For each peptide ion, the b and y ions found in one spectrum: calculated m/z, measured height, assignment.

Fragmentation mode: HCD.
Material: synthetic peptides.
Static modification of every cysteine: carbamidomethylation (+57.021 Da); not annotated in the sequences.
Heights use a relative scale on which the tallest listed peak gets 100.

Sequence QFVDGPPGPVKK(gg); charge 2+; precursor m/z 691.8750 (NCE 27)
893.520 (Intensität 100) y8
836.499 (Intensität 88) y7
1008.547 (Intensität 88) y9
739.446 (Intensität 67) y6
1107.616 (Intensität 63) y10
389.251 (Intensität 56) y2
418.753 (Intensität 48) y7^2
276.134 (Intensität 43) b2
261.156 (Intensität 36) y1
375.203 (Intensität 26) b3
585.372 (Intensität 25) y4
642.393 (Intensität 21) y5
447.264 (Intensität 18) y8^2
504.777 (Intensität 11) y9^2
554.311 (Intensität 11) y10^2
490.230 (Intensität 9) b4
994.499 (Intensität 9) b10
1122.594 (Intensität 9) b11
547.251 (Intensität 7) b5
627.846 (Intensität 7) y11^2
1254.684 (Intensität 7) y11
370.227 (Intensität 4) y6^2
644.304 (Intensität 3) b6

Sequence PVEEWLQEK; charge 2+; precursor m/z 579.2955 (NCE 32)
961.463 (Intensität 100) y7
197.128 (Intensität 51) b2
1060.531 (Intensität 42) y8
703.377 (Intensität 25) y5
832.420 (Intensität 25) y6
517.298 (Intensität 20) y4
326.171 (Intensität 18) b3
404.214 (Intensität 18) y3
455.214 (Intensität 14) b4
276.155 (Intensität 12) y2
147.113 (Intensität 10) y1
641.293 (Intensität 8) b5
754.377 (Intensität 7) b6
882.436 (Intensität 2) b7
1011.478 (Intensität 1) b8

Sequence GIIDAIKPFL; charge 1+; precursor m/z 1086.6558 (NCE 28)
470.261 (Intensität 100) b5
583.345 (Intensität 45) b6
504.318 (Intensität 34) y4
376.223 (Intensität 8) y3
399.224 (Intensität 8) b4
955.561 (Intensität 7) b9
808.493 (Intensität 6) b8
688.439 (Intensität 5) y6
284.197 (Intensität 4) b3
617.402 (Intensität 4) y5
711.440 (Intensität 4) b7
171.113 (Intensität 2) b2
803.466 (Intensität 2) y7
916.550 (Intensität 1) y8

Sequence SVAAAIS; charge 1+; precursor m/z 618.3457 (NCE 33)
258.145 (Intensität 100) b3
329.182 (Intensität 93) b4
400.219 (Intensität 89) b5
187.108 (Intensität 41) b2
219.134 (Intensität 11) y2

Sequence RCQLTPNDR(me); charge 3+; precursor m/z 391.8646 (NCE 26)
515.257 (Intensität 100) y4
445.198 (Intensität 45) b3
558.282 (Intensität 32) b4
330.168 (Intensität 28) b5^2
258.132 (Intensität 18) y4^2
418.204 (Intensität 11) y3
189.135 (Intensität 10) y1
223.102 (Intensität 7) b3^2
317.139 (Intensität 7) b2
616.305 (Intensität 7) y5
659.329 (Intensität 6) b5
279.644 (Intensität 2) b4^2
304.162 (Intensität 2) y2
308.656 (Intensität 1) y5^2

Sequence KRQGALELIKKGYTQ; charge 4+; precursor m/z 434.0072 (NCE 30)
147.076 (Intensität 100) y1
392.227 (Intensität 78) b7^2
448.769 (Intensität 78) b8^2
529.651 (Intensität 30) b14^3
327.706 (Intensität 29) b6^2
783.447 (Intensität 29) b7
724.399 (Intensität 26) y6
248.124 (Intensität 23) y2
535.642 (Intensität 18) y14^3
541.320 (Intensität 18) b5
495.968 (Intensität 16) b13^3
654.405 (Intensität 16) b6
596.304 (Intensität 14) y5
896.531 (Intensität 13) b8
505.311 (Intensität 12) b9^2
475.787 (Intensität 10) y8^2
271.164 (Intensität 9) b5^2
596.850 (Intensität 9) y10^2
419.245 (Intensität 7) y7^2
540.308 (Intensität 7) y9^2
441.614 (Intensität 6) b12^3
837.483 (Intensität 5) y7
362.703 (Intensität 4) y6^2
470.283 (Intensität 4) b4
633.406 (Intensität 4) b11^2
661.917 (Intensität 4) b12^2
1009.615 (Intensität 4) b9
285.203 (Intensität 3) b2
337.210 (Intensität 3) b9^3
398.236 (Intensität 3) y10^3
743.449 (Intensität 3) b13^2
660.880 (Intensität 2) y12^2
950.567 (Intensität 2) y8

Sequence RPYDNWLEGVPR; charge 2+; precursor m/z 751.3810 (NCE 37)
175.119 (Intensität 100) y1
970.510 (Intensität 68) y8
428.262 (Intensität 63) y4
532.251 (Intensität 63) b4
272.172 (Intensität 47) y2
1345.654 (Intensität 42) y11
1131.522 (Intensität 26) b9
1230.590 (Intensität 26) b10
832.374 (Intensität 21) b6
856.468 (Intensität 21) y7
1248.601 (Intensität 21) y10
557.304 (Intensität 16) y5
670.388 (Intensität 16) y6
945.458 (Intensität 16) b7
1074.500 (Intensität 16) b8

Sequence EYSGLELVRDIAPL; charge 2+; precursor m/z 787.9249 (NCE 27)
229.155 (Intensität 100) y2
1346.695 (Intensität 53) b12
300.192 (Intensität 13) y3
1275.658 (Intensität 11) b11
1025.599 (Intensität 10) y9
684.404 (Intensität 7) y6
783.472 (Intensität 7) y7
896.556 (Intensität 7) y8
1282.737 (Intensität 5) y12
1195.704 (Intensität 4) y11
581.791 (Intensität 3) b10^2
1162.574 (Intensität 3) b10
293.113 (Intensität 2) b2
550.251 (Intensität 2) b5
380.145 (Intensität 1) b3
673.851 (Intensität 1) b12^2
679.293 (Intensität 1) b6
1138.683 (Intensität 1) y10

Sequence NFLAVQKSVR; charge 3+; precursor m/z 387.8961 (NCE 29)
394.243 (Intensität 100) y7^2
617.373 (Intensität 58) y5
361.219 (Intensität 46) y3
489.314 (Intensität 45) y4
450.785 (Intensität 35) y8^2
358.724 (Intensität 30) y6^2
716.441 (Intensität 20) y6
787.478 (Intensität 19) y7
175.119 (Intensität 14) y1
309.190 (Intensität 11) y5^2
274.187 (Intensität 7) y2
524.319 (Intensität 6) y9^2
262.119 (Intensität 5) b2
245.161 (Intensität 3) y4^2
375.203 (Intensität 3) b3

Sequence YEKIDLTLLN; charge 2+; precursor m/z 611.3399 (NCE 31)
133.061 (Intensität 100) y1
976.535 (Intensität 69) b8
863.451 (Intensität 66) b7
246.145 (Intensität 50) y2
762.403 (Intensität 24) b6
534.292 (Intensität 17) b4
649.319 (Intensität 17) b5
293.113 (Intensität 11) b2
1089.619 (Intensität 9) b9
432.229 (Intensität 6) b7^2
488.771 (Intensität 6) b8^2
929.567 (Intensität 6) y8
421.208 (Intensität 4) b3
359.229 (Intensität 3) y3
460.277 (Intensität 2) y4

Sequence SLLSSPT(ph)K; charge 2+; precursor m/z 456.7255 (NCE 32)
201.123 (Intensität 100) b2
712.328 (Intensität 68) y6
147.113 (Intensität 43) y1
599.244 (Intensität 21) y5
425.180 (Intensität 19) y3
512.212 (Intensität 16) y4
314.207 (Intensität 6) b3

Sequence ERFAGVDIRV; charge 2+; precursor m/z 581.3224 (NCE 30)
387.271 (Intensität 100) y3
775.373 (Intensität 74) b7
516.801 (Intensität 14) y9^2
522.783 (Intensität 7) b9^2
876.494 (Intensität 4) y8
286.151 (Intensität 3) b2
658.388 (Intensität 3) y6
729.425 (Intensität 2) y7
502.298 (Intensität 1) y4
660.346 (Intensität 1) b6
888.457 (Intensität 1) b8

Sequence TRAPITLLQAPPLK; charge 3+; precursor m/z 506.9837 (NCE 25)
454.302 (Intensität 100) y4
753.462 (Intensität 97) b7
653.398 (Intensität 83) y6
525.340 (Intensität 61) y5
640.378 (Intensität 55) b6
377.235 (Intensität 45) b7^2
766.482 (Intensität 42) y7
433.777 (Intensität 26) b8^2
539.330 (Intensität 23) b5
383.745 (Intensität 18) y7^2
320.692 (Intensität 17) b6^2
866.546 (Intensität 17) b8
533.324 (Intensität 13) b10^2
357.250 (Intensität 10) y3
497.806 (Intensität 9) b9^2
147.113 (Intensität 8) y1
879.566 (Intensität 8) y8
327.203 (Intensität 6) y6^2
709.448 (Intensität 5) y13^2
329.193 (Intensität 4) b3
213.627 (Intensität 3) b4^2
227.655 (Intensität 3) y4^2
440.287 (Intensität 3) y8^2
980.614 (Intensität 3) y9
1065.641 (Intensität 3) b10
260.197 (Intensität 2) y2
994.604 (Intensität 2) b9
490.811 (Intensität 1) y9^2
581.851 (Intensität 1) b11^2